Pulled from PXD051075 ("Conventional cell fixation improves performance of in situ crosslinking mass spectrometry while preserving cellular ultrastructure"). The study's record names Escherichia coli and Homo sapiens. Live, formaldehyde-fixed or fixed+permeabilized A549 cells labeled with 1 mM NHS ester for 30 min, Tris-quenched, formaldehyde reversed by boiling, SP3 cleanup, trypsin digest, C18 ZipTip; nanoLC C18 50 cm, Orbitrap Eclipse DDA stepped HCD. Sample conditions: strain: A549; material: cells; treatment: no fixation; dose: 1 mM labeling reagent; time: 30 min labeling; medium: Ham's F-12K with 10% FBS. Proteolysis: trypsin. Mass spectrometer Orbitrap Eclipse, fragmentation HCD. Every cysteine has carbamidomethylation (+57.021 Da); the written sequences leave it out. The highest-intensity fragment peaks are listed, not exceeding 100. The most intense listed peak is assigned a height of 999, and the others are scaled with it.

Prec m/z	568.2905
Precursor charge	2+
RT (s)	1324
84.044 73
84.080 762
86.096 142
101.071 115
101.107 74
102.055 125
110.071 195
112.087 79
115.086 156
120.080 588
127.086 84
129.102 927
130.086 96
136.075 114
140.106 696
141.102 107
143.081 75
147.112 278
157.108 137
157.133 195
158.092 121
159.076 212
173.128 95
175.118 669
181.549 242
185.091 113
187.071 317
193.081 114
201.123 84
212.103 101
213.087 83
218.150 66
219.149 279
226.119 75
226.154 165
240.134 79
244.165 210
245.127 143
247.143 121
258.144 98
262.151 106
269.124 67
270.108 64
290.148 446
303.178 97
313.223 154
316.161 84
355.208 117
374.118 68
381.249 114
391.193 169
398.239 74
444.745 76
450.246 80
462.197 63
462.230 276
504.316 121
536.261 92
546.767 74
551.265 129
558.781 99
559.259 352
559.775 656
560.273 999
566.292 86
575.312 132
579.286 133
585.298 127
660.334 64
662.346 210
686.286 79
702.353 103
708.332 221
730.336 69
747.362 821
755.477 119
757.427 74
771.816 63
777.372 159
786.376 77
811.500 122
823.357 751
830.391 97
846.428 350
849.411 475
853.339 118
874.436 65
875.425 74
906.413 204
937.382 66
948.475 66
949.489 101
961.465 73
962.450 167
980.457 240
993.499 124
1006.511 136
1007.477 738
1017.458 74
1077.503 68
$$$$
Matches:
1. KK[Propionyl]DEEFQR	good, 90%
Chemical formula: C49H78N14O17
Calculated mass: 1134.5669 Da
Mass error: -0.4 ppm
Explained intensity: 31%
Bonds covered: 7 of 7
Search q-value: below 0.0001
Protein match: Putative divalent cation/proton antiporter TMEM165 (TMEM165, Q9HC07)
Residues: 199-206
Precursor neutral mass: 1134.566 Da
Peak assignments:
| m/z | ion |
|---|---|
| 175.118 | y1 +R |
| 303.178 | y2 +Q |
| 450.246 | y3 +F |
| 579.286 | y4 +E |
| 290.148 | y4++ |
| 708.332 | y5 +E |
| 823.357 | y6 +D |
| 1007.477 | y7 +K[Propionyl] |
| 313.223 | b2 +KK[Propionyl] |
| 961.465 | b7 |
| 157.108 | y1-H2O |
| 158.092 | y1-NH3 |
| 101.107 | a1 |
| 559.775 | precursor-NH3++ |
| 374.118 | DEE internal |
| 84.044 | imm(E-H2O) |
| 84.080 | imm(K-NH3) |
| 101.071 | imm(Q) |
| 102.055 | imm(E) |
| 112.087 | imm(R-NH3) |
| 120.080 | imm(F) |